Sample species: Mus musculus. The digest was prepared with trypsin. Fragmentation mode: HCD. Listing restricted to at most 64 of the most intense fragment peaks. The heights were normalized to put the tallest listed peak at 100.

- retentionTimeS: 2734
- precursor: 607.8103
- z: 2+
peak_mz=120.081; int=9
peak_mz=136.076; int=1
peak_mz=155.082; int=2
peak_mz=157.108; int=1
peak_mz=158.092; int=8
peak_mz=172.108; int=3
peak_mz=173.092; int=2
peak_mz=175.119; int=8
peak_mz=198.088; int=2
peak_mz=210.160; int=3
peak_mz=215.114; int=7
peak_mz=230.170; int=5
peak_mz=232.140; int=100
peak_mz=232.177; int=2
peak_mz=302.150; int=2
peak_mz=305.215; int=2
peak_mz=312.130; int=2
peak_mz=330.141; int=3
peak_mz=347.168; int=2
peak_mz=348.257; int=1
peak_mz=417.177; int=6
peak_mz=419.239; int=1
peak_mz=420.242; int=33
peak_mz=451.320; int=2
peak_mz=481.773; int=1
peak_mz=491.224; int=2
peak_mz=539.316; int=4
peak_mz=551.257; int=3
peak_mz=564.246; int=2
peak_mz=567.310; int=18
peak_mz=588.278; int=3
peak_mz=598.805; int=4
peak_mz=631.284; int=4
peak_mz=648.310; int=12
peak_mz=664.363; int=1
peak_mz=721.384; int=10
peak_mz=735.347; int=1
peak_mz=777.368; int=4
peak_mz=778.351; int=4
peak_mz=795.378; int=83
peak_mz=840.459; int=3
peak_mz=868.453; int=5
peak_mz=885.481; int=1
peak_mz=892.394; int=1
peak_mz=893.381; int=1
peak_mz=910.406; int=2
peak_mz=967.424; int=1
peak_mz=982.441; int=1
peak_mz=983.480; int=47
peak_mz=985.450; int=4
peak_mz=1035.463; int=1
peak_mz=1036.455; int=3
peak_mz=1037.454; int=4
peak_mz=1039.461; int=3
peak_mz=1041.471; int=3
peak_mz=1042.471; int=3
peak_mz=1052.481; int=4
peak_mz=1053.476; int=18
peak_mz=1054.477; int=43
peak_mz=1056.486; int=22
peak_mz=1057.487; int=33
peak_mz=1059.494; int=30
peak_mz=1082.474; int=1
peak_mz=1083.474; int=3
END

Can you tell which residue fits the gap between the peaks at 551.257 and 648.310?
The spacing comes out at 97.053. That corresponds to proline (P), residue mass 97.053.

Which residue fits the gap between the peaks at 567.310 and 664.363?
The interval measures 97.053 and matches proline (P), residue mass 97.053.

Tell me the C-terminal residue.
The residue is arginine (R).

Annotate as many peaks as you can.
120.081  imm. F
155.082  internal PG
157.108  y1-18
158.092  y1-17
175.119  y1
215.114  y2-17
232.140  y2
302.150  internal FPG
305.215  whole tag
330.141  y3-17
347.168  y3
417.177  internal PGFD
420.242  b1
539.316  a2
551.257  y5
567.310  b2
598.805  precursor-18(2+)
631.284  y6-17
648.310  y6
664.363  b3
721.384  b4
777.368  y7-18
778.351  y7-17
795.378  y7
840.459  a5
868.453  b5
983.480  b6

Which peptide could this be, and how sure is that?
[+304.2071]-DFPGFDGR (prob. 99%)

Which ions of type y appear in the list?
y1, y2, y3, y5, y6 and y7.

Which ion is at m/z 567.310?
m/z 567.310 = b2; the first 2 residues (DF), charge 1+.

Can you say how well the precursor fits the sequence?
By calculation the m/z is 607.8099, which means an error of +0.7 ppm.